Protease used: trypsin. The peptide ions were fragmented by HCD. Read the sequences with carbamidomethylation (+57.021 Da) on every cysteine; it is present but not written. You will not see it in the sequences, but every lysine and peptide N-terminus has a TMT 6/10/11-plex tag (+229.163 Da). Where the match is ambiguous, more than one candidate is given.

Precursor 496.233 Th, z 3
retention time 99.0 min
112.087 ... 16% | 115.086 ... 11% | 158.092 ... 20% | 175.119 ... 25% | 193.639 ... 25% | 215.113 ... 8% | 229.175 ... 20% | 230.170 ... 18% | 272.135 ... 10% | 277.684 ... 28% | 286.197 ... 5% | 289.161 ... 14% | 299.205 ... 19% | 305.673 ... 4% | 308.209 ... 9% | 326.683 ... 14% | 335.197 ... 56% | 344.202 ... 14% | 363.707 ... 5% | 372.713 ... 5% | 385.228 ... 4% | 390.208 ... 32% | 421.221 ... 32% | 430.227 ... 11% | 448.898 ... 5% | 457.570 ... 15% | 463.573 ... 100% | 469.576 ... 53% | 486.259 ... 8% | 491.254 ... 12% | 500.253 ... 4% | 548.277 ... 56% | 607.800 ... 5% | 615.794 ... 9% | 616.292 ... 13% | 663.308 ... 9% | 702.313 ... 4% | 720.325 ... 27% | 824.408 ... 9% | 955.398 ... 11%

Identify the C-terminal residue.
Arginine [R].

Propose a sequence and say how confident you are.
RVS(ph)DGDGTTGGR
Assignment confidence: 0.99

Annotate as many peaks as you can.
R-NH3 immonium = 112.087; y1-NH3 = 158.092; y1 = 175.119; b1^2 = 193.639; y2-NH3 = 215.113; whole tag = 230.170; y3-NH3 = 272.135; b3-H3PO4^2 = 277.684; y3 = 289.161; b4-H3PO4^2 = 335.197; b5-H3PO4^2 = 363.707; y4 = 390.208; b6-H3PO4^2 = 421.221; precursor-H3PO4^3 = 463.573; y5 = 491.254; b8-H3PO4^2 = 500.253; y6 = 548.277; b11-H3PO4^2 = 607.800; y7 = 663.308; y8-H2O = 702.313; y8 = 720.325

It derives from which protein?
Aurora kinase (CHLRE_12g529550v5, Q9LLJ1), residues 405 to 416.

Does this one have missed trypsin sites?
Yes, 1; the enzyme did not cut after R1.

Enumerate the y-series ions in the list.
y1, y3, y4, y5, y6, y7 and y8.

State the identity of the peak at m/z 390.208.
m/z 390.208 is identified as y4, representing the last 4 residues (TGGR), charge 1+.